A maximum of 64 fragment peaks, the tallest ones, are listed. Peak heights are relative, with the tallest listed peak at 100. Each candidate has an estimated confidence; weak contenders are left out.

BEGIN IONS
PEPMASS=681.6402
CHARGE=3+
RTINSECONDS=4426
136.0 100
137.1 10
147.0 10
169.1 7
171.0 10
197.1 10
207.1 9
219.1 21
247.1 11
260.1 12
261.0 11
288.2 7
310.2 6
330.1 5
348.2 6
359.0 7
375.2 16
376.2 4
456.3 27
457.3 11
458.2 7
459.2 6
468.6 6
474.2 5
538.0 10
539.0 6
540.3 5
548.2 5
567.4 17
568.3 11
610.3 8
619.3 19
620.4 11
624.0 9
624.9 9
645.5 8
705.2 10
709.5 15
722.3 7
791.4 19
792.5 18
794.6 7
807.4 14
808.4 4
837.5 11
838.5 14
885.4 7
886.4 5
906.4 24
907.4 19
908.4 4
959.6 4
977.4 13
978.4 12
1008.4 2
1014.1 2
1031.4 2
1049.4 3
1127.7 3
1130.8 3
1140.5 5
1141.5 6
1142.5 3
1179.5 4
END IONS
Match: DMQYTTYYADGDYPVIK, 0.99
Modifications: none; Chemical formula: C93H131N19O31S; Precursor mass error: +0.4 ppm; Matched intensity: 42%; Precursor neutral mass: 2041.899 Da; Residues whose order the peaks leave open: D1-M2, Y4-Y7, G11-D12, P14-V15
Fragment matches: Imm-Y 136.0 | y1 147.0 | b2 247.1 | y2 260.1 | y5++ 310.2 | b3 375.2 | b3 isotope 376.2 | y4 456.3 | y4 isotope 457.3 | y5 619.3 | b6-H2O 722.3 | y7 791.4 | y8 906.4 | y9 977.4 | y10 1140.5

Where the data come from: The sample was prepared from Xenopus laevis. Experimental condition: material: egg extract; extract: biotinylated H3.3 N-terminal tail peptide pull-down, streptavidin beads. Proteolysis was carried out with trypsin. Instrument: Orbitrap Fusion, HCD. Fragment masses are of low resolution, good to about 0.5 m/z.